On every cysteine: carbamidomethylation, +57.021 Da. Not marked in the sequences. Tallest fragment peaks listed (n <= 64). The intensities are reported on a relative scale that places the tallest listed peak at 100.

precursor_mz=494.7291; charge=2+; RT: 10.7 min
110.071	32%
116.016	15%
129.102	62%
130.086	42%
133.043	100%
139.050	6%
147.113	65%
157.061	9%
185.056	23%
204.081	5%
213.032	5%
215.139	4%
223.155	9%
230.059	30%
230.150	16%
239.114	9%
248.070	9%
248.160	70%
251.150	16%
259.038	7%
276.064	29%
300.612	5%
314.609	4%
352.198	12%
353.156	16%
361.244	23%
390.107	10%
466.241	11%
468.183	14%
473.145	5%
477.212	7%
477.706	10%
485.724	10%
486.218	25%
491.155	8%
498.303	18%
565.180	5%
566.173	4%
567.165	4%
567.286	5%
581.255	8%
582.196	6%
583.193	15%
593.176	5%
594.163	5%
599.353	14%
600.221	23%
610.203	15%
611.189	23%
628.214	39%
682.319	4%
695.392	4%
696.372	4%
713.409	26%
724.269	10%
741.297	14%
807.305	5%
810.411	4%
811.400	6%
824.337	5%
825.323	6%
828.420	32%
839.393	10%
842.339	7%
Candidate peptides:
#1 CDNTHITK	near certain
PTMs: only the fixed ones
Mass error: -0.7 ppm
Intensity explained: 78%
Bonds covered: 7 of 7
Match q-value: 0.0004
Measured neutral mass: 987.444 Da
Cleavage: one end was not made by the enzyme
Order not shown by the fragments: none
Peak identities: 133.043 a1, 248.160 y2, 147.113 y1, 129.102 y1-18, 130.086 y1-17, 628.214 b5, 110.071 imm. H, 828.420 y7, 276.064 b2, 486.218 p-17^2, 600.221 a5, 361.244 y3, 611.189 b5-17, 498.303 y4, 230.150 y2-18, 251.150 int HI, 353.156 int NTH, 610.203 b5-18, 468.183 int DNTH, 599.353 y5, 741.297 b6, 352.198 int THI, 466.241 int NTHI, 390.107 b3, 724.269 b6-17, 485.724 p-18^2, 239.114 int TH, 223.155 int HI-28, 248.070 a2, 491.155 b4, 842.339 b7, 825.323 b7-17, 811.400 y7-17, 473.145 b4-18, 824.337 b7-18, 696.372 y6-17, 314.609 b5^2, 810.411 y7-18, 215.139 int IT

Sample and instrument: The enzyme used for digestion was trypsin. Data were collected on Orbitrap Exploris 480.